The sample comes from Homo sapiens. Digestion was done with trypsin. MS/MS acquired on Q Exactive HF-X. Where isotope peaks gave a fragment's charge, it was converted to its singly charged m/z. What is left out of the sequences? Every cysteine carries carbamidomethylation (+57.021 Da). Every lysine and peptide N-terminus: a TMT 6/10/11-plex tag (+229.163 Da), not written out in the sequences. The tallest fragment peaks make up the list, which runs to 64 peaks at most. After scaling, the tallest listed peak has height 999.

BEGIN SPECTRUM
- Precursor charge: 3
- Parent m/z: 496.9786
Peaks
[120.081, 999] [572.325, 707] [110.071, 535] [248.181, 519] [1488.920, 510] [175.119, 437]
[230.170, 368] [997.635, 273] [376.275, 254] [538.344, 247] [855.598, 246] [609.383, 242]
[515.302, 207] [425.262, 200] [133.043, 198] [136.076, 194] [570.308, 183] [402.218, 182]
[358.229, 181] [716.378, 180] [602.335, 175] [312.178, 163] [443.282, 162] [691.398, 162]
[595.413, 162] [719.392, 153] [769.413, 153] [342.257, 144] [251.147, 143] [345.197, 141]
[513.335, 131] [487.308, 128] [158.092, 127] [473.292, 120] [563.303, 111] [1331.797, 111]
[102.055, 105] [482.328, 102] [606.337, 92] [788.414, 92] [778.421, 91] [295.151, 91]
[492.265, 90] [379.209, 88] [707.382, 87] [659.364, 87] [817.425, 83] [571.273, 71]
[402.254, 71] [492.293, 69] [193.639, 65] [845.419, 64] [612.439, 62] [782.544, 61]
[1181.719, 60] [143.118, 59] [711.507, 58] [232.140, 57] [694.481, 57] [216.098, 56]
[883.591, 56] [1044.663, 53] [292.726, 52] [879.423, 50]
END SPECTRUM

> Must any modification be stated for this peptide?
None to report.

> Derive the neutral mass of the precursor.
M = (m/z − 1.00728) × 3 = 1487.914 Da.

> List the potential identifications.
RILVATNLFGR [99%]

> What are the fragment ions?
{"120.081": "imm F", "1488.920": "parent", "175.119": "y1", "230.170": "cleaved tag", "997.635": "b7", "855.598": "a6", "595.413": "b3-NH3", "158.092": "y1-NH3", "482.328": "b2-NH3", "606.337": "y5", "778.421": "y7", "379.209": "y3", "707.382": "y6", "492.293": "y4", "193.639": "b1++", "612.439": "b3", "782.544": "b5", "711.507": "b4", "232.140": "y2", "694.481": "b4-NH3", "883.591": "b6"}

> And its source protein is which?
ATP-dependent RNA helicase DDX39A (DDX39A, O00148), residues 338 to 348; it is shared, with other genes numbering 1.